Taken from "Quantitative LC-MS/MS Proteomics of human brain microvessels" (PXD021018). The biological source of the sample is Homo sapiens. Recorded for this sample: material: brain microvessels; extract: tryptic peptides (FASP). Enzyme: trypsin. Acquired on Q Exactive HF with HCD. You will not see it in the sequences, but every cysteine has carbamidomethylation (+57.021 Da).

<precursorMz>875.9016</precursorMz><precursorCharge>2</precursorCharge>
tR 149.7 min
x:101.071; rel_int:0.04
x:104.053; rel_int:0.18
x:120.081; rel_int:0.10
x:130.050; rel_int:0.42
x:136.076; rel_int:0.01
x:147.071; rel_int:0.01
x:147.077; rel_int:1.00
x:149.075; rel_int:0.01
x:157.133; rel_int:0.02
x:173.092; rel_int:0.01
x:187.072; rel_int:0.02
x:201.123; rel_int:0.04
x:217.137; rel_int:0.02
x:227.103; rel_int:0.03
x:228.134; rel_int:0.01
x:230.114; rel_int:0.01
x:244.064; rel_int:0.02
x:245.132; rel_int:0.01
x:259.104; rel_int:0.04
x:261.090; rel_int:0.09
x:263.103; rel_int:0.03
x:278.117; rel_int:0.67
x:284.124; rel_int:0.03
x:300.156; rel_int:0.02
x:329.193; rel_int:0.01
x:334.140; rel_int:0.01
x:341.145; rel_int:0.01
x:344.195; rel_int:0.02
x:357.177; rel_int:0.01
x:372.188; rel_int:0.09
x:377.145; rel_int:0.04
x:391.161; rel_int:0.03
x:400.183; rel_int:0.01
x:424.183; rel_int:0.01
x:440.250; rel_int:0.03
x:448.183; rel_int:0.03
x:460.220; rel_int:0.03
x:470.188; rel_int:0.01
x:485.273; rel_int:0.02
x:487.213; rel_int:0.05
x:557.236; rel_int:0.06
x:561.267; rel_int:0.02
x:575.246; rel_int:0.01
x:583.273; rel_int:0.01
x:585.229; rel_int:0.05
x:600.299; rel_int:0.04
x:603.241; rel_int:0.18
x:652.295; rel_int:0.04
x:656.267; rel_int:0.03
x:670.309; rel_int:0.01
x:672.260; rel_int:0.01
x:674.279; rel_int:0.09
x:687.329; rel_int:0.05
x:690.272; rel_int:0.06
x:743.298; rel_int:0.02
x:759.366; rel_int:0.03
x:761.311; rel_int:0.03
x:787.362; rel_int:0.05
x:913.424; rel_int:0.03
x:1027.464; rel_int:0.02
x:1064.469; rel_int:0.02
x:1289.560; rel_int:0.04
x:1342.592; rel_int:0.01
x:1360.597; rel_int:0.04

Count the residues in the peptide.
17 residues in total.

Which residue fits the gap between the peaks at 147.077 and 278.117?
Here the gap is 131.040, a match for methionine (M) with its residue mass of 131.040.

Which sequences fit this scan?
ISGNLDSPEGGFDAIMQ
Reliability: secure

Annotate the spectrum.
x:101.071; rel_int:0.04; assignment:imm. Q
x:104.053; rel_int:0.18; assignment:imm. M
x:120.081; rel_int:0.10; assignment:imm. F
x:130.050; rel_int:0.42; assignment:y1-NH3
x:136.076; rel_int:0.01; assignment:unassigned
x:147.071; rel_int:0.01; assignment:unassigned
x:147.077; rel_int:1.00; assignment:y1
x:149.075; rel_int:0.01; assignment:unassigned
x:157.133; rel_int:0.02; assignment:unassigned
x:173.092; rel_int:0.01; assignment:unassigned
x:187.072; rel_int:0.02; assignment:internal-EG
x:201.123; rel_int:0.04; assignment:b2
x:217.137; rel_int:0.02; assignment:internal-IM-CO
x:227.103; rel_int:0.03; assignment:internal-PE
x:228.134; rel_int:0.01; assignment:internal-NL
x:230.114; rel_int:0.01; assignment:unassigned
x:244.064; rel_int:0.02; assignment:unassigned
x:245.132; rel_int:0.01; assignment:internal-IM
x:259.104; rel_int:0.04; assignment:internal-SGN
x:261.090; rel_int:0.09; assignment:y2-NH3
x:263.103; rel_int:0.03; assignment:internal-FD
x:278.117; rel_int:0.67; assignment:y2
x:284.124; rel_int:0.03; assignment:internal-PEG
x:300.156; rel_int:0.02; assignment:internal-DAI
x:329.193; rel_int:0.01; assignment:unassigned
x:334.140; rel_int:0.01; assignment:internal-FDA
x:341.145; rel_int:0.01; assignment:internal-PEGG
x:344.195; rel_int:0.02; assignment:a4
x:357.177; rel_int:0.01; assignment:unassigned
x:372.188; rel_int:0.09; assignment:b4
x:377.145; rel_int:0.04; assignment:internal-GGFD
x:391.161; rel_int:0.03; assignment:internal-EGGF
x:400.183; rel_int:0.01; assignment:internal-GNLD
x:424.183; rel_int:0.01; assignment:unassigned
x:440.250; rel_int:0.03; assignment:unassigned
x:448.183; rel_int:0.03; assignment:unassigned
x:460.220; rel_int:0.03; assignment:unassigned
x:470.188; rel_int:0.01; assignment:unassigned
x:485.273; rel_int:0.02; assignment:b5
x:487.213; rel_int:0.05; assignment:unassigned
x:557.236; rel_int:0.06; assignment:unassigned
x:561.267; rel_int:0.02; assignment:unassigned
x:575.246; rel_int:0.01; assignment:unassigned
x:583.273; rel_int:0.01; assignment:b6-NH3
x:585.229; rel_int:0.05; assignment:unassigned
x:600.299; rel_int:0.04; assignment:b6
x:603.241; rel_int:0.18; assignment:internal-PEGGFD
x:652.295; rel_int:0.04; assignment:unassigned
x:656.267; rel_int:0.03; assignment:unassigned
x:670.309; rel_int:0.01; assignment:b7-NH3
x:672.260; rel_int:0.01; assignment:unassigned
x:674.279; rel_int:0.09; assignment:unassigned
x:687.329; rel_int:0.05; assignment:b7
x:690.272; rel_int:0.06; assignment:unassigned
x:743.298; rel_int:0.02; assignment:unassigned
x:759.366; rel_int:0.03; assignment:unassigned
x:761.311; rel_int:0.03; assignment:unassigned
x:787.362; rel_int:0.05; assignment:unassigned
x:913.424; rel_int:0.03; assignment:b9
x:1027.464; rel_int:0.02; assignment:b11
x:1064.469; rel_int:0.02; assignment:y10
x:1289.560; rel_int:0.04; assignment:b13
x:1342.592; rel_int:0.01; assignment:b14-H2O
x:1360.597; rel_int:0.04; assignment:b14